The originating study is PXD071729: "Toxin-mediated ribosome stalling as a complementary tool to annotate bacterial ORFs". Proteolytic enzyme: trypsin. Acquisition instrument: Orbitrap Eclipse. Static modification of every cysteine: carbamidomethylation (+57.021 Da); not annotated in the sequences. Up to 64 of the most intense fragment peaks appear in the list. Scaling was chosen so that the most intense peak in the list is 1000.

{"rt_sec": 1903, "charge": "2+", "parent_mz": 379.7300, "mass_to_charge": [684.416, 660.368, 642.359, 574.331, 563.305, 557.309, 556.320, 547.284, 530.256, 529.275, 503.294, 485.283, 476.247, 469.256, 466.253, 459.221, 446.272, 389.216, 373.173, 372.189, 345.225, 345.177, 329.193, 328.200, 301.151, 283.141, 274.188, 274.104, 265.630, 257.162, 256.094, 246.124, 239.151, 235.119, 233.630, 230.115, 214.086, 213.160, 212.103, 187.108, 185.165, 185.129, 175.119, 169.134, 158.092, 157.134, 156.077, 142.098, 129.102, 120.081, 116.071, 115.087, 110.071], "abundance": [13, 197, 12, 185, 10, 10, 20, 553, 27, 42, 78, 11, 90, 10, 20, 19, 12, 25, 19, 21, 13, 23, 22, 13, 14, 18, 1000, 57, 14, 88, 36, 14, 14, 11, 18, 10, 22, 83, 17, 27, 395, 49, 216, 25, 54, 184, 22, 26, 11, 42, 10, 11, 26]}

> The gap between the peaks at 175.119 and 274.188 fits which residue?
Gap 99.069: valine (V), residue mass 99.068.

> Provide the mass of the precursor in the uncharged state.
The calculation (m/z − 1.00728) × 2 returns 757.445 Da.

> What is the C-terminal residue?
R = arginine.

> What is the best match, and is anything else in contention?
ALAGTAVR [0.99]

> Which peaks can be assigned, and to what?
157.134 a2; 158.092 y1-NH3; 175.119 y1; 185.129 b2; 212.103 internal AGT-H2O; 230.115 internal AGT; 257.162 y2-NH3; 274.188 y2; 301.151 internal AGTA; 328.200 y3-NH3; 345.225 y3; 446.272 y4; 485.283 y5-H2O; 503.294 y5; 556.320 y6-H2O; 557.309 y6-NH3; 574.331 y6
Further peaks fit a co-eluting peptide: VLASDVR/2 at m/z 380.22, with 213.160 b2; 389.216 y3; 476.247 y4; 547.284 y5; 660.368 y6